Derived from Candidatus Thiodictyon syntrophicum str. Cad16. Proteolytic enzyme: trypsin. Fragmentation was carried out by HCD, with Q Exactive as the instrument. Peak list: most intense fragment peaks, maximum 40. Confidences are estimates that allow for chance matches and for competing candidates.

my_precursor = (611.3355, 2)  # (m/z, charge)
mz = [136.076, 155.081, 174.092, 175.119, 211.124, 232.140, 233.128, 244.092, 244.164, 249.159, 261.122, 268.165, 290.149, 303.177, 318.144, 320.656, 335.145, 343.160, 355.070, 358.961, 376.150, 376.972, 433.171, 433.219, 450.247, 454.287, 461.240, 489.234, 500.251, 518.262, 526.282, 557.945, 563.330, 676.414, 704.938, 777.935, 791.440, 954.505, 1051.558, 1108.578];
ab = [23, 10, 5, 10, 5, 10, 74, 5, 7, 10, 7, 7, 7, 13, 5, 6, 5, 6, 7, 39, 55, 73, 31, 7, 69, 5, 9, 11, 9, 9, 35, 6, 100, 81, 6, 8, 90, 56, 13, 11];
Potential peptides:
1) LGPYDIIFAGR (confidence 0.99)
PTMs: none | Error: +0.9 ppm | Intensity explained: 76% | Bond coverage: 10 of 10 | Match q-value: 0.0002 | Protein's organism: Candidatus Thiodictyon | Observed mass: 1220.656 Da
Peaks accounted for: 136.08 imm. Y; 155.08 internal GP; 175.12 y1; 232.14 y2; 233.13 internal PY-CO; 261.12 internal PY; 268.17 b3; 303.18 y3; 318.14 internal GPY; 376.15 internal PYD; 433.17 internal GPYD; 433.22 y4-NH3; 450.25 y4; 489.23 internal PYDI; 526.28 y9++; 563.33 y5; 676.41 y6; 791.44 y7; 954.51 y8; 1051.56 y9; 1108.58 y10